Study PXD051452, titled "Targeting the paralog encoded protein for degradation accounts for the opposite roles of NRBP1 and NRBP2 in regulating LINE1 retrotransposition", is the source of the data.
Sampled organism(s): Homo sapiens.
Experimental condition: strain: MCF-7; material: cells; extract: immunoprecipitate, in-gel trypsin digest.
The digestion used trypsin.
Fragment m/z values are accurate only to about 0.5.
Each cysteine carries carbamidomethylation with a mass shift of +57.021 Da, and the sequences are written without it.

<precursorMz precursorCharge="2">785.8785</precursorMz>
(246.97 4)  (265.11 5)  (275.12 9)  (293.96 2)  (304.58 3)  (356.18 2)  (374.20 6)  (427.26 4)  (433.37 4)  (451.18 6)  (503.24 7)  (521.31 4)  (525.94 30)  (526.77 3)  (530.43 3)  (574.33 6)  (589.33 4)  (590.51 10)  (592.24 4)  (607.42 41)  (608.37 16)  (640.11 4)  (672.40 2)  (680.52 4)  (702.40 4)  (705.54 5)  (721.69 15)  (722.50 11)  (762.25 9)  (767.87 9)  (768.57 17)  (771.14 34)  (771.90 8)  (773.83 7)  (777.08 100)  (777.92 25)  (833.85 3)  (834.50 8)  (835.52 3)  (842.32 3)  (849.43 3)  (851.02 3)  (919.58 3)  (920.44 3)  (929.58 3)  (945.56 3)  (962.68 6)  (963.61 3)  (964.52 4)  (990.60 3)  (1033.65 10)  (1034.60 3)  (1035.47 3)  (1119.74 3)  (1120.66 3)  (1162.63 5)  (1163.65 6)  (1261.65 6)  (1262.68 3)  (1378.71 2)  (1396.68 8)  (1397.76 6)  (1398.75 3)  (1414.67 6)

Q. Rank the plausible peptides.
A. [Acetyl]-SYVEAQEDYLRR
How sure: probable, 90%

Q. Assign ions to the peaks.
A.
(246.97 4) [unassigned]  (265.11 5) [a2]  (275.12 9) [b2-H2O]  (293.96 2) [unassigned]  (304.58 3) [unassigned]  (356.18 2) [unassigned]  (374.20 6) [b3-H2O]  (427.26 4) [y3-NH3]  (433.37 4) [unassigned]  (451.18 6) [unassigned]  (503.24 7) [b4-H2O]  (521.31 4) [b4]  (525.94 30) [y8 2+]  (526.77 3) [unassigned]  (530.43 3) [unassigned]  (574.33 6) [b5-H2O]  (589.33 4) [y4-H2O]  (590.51 10) [y9 2+ or y4-NH3]  (592.24 4) [b5]  (607.42 41) [y4]  (608.37 16) [y4 isotope]  (640.11 4) [y10 2+]  (672.40 2) [unassigned]  (680.52 4) [unassigned]  (702.40 4) [b6-H2O]  (705.54 5) [y5-NH3]  (721.69 15) [y11 2+]  (722.50 11) [unassigned]  (762.25 9) [unassigned]  (767.87 9) [unassigned]  (768.57 17) [unassigned]  (771.14 34) [unassigned]  (771.90 8) [unassigned]  (773.83 7) [unassigned]  (777.08 100) [precursor-H2O 2+]  (777.92 25) [unassigned]  (833.85 3) [unassigned]  (834.50 8) [y6-NH3]  (835.52 3) [y6-NH3 isotope]  (842.32 3) [unassigned]  (849.43 3) [b7]  (851.02 3) [unassigned]  (919.58 3) [unassigned]  (920.44 3) [unassigned]  (929.58 3) [unassigned]  (945.56 3) [unassigned]  (962.68 6) [unassigned]  (963.61 3) [unassigned]  (964.52 4) [b8]  (990.60 3) [unassigned]  (1033.65 10) [y8-NH3]  (1034.60 3) [y8-NH3 isotope]  (1035.47 3) [unassigned]  (1119.74 3) [unassigned]  (1120.66 3) [unassigned]  (1162.63 5) [y9-NH3]  (1163.65 6) [unassigned]  (1261.65 6) [y10-NH3]  (1262.68 3) [y10-NH3 isotope]  (1378.71 2) [b11-H2O]  (1396.68 8) [b11]  (1397.76 6) [b11 isotope]  (1398.75 3) [unassigned]  (1414.67 6) [unassigned]